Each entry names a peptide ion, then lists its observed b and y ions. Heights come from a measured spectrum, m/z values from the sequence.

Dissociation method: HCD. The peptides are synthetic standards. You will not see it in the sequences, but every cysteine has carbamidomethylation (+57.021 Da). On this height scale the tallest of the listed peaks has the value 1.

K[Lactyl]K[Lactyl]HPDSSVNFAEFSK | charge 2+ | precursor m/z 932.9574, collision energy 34
147.113|0.216 (y1)
234.145|0.400 (y2)
381.213|0.499 (y3)
401.239|0.460 (b2)
510.256|0.194 (y4)
512.259|0.044 (b8²⁺)
538.298|0.933 (b3)
569.280|0.264 (b9²⁺)
581.293|0.213 (y5)
642.815|0.229 (b10²⁺)
664.312|0.081 (y12²⁺)
678.333|0.084 (b11²⁺)
728.361|0.137 (y6)
732.841|0.192 (y13²⁺)
742.854|0.032 (b12²⁺)
750.378|0.102 (b5)
832.899|0.019 (y14²⁺)
837.410|0.031 (b6)
842.404|0.201 (y7)
924.442|0.126 (b7)
941.473|0.065 (y8)
1023.511|0.119 (b8)
1028.505|0.074 (y9)
1115.537|0.191 (y10)
1137.553|0.297 (b9)
1230.564|0.149 (y11)
1284.622|0.160 (b10)
1327.616|1.000 (y12)
1355.659|0.123 (b11)
1464.675|0.183 (y13)
1484.702|0.212 (b12)
1631.770|0.078 (b13)
1718.802|0.033 (b14)

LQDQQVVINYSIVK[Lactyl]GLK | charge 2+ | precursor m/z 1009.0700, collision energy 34
147.113|0.206 (y1)
242.150|0.640 (b2)
260.197|0.110 (y2)
317.218|0.416 (y3)
357.177|0.388 (b3)
485.235|0.312 (b4)
517.334|0.875 (y4)
613.294|0.307 (b5)
616.403|0.688 (y5)
712.362|0.193 (b6)
729.487|0.172 (y6)
811.431|0.074 (b7)
816.519|0.420 (y7)
979.582|0.310 (y8)
1093.625|0.836 (y9)
1206.709|1.000 (y10)
1305.778|0.939 (y11)
1404.846|0.422 (y12)
1532.905|0.170 (y13)
1775.990|0.065 (y15)

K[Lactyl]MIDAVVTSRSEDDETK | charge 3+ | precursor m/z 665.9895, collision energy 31
147.113|0.770 (y1)
248.160|0.428 (y2)
332.164|0.709 (b2)
445.248|0.233 (b3)
492.230|0.051 (y4)
560.275|0.045 (b4)
584.260|0.156 (y10²⁺)
607.257|0.084 (y5)
718.847|0.420 (y13²⁺)
730.380|0.198 (b6)
776.360|1.000 (y14²⁺)
829.449|0.080 (b7)
832.902|0.745 (y15²⁺)
898.423|0.595 (y16²⁺)
979.433|0.050 (y8)
1066.465|0.047 (y9)
1167.512|0.158 (y10)
1173.630|0.028 (b10)
1266.581|0.193 (y11)

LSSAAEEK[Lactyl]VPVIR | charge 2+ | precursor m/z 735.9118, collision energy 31
175.119|0.590 (y1)
201.123|1.000 (b2)
288.203|0.049 (y2)
359.193|0.331 (b4)
392.258|0.033 (y6²⁺)
430.230|0.018 (b5)
456.779|0.015 (y7²⁺)
484.324|0.704 (y4)
494.253|0.035 (b9²⁺)
559.272|0.027 (b6)
583.393|0.241 (y5)
592.314|0.017 (b11²⁺)
688.315|0.050 (b7)
783.509|0.333 (y6)
888.431|0.031 (b8)
912.551|0.394 (y7)
987.499|0.006 (b9)
1041.594|0.383 (y8)
1112.631|0.209 (y9)
1183.668|0.154 (y10)
1357.732|0.009 (y12)

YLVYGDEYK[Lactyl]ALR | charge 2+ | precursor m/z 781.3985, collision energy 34
175.119|0.138 (y1)
277.155|0.735 (b2)
288.203|0.030 (y2)
359.240|0.066 (y3)
376.223|0.097 (b3)
559.356|0.054 (y4)
593.791|0.018 (y9²⁺)
643.325|0.005 (y10²⁺)
722.420|0.132 (y5)
851.462|0.224 (y6)
966.489|0.126 (y7)
1023.511|0.759 (y8)
1186.574|1.000 (y9)
1285.642|0.487 (y10)
1387.678|0.014 (b11)
1398.726|0.037 (y11)